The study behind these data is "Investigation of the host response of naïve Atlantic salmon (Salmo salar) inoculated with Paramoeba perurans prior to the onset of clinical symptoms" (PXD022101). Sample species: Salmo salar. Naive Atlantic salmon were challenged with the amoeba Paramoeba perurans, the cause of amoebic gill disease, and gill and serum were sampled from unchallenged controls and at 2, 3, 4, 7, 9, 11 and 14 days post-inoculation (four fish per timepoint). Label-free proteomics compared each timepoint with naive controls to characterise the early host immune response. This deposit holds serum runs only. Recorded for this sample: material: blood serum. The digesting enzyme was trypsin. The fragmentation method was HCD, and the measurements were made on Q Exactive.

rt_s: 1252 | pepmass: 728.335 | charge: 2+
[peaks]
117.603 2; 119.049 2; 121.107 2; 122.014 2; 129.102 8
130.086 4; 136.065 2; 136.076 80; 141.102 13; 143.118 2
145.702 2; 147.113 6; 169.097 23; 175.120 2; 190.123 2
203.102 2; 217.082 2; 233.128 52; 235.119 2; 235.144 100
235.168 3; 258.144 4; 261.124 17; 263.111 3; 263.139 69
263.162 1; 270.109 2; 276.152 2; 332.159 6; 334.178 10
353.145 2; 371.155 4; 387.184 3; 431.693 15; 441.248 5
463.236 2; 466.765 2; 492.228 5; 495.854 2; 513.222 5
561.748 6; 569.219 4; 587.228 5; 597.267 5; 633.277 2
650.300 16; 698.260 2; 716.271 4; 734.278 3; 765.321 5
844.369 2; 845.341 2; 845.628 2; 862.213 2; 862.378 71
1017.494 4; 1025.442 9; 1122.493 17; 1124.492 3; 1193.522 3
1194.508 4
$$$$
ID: YVAPYPDGTSEEK, probability 0.99
Mods: none | Monoisotopic mass: 1454.6565 Da | Share of listed intensity explained: 89% | Species: Salmo salar | Precursor neutral mass: 1454.655 Da
Peak assignments:
* 129.102 = y1-H2O
* 130.086 = y1-NH3
* 136.076 = Y immonium
* 141.102 = internal AP-CO
* 147.113 = y1
* 169.097 = internal AP
* 217.082 = internal SE
* 233.128 = internal PY-CO
* 235.144 = a2
* 258.144 = y2-H2O
* 261.124 = internal PY
* 263.139 = b2
* 270.109 = internal PDG
* 276.152 = y2
* 332.159 = internal APY
* 334.178 = b3
* 371.155 = internal PDGT
* 387.184 = y3-H2O
* 431.693 = y8²⁺
* 492.228 = y4
* 513.222 = y9²⁺
* 561.748 = y10²⁺
* 587.228 = internal PDGTSE
* 597.267 = y11²⁺
* 633.277 = y6-NH3
* 650.300 = y6
* 765.321 = y7
* 844.369 = y8-H2O
* 845.341 = y8-NH3
* 862.378 = y8
* 1025.442 = y9
* 1122.493 = y10
* 1193.522 = y11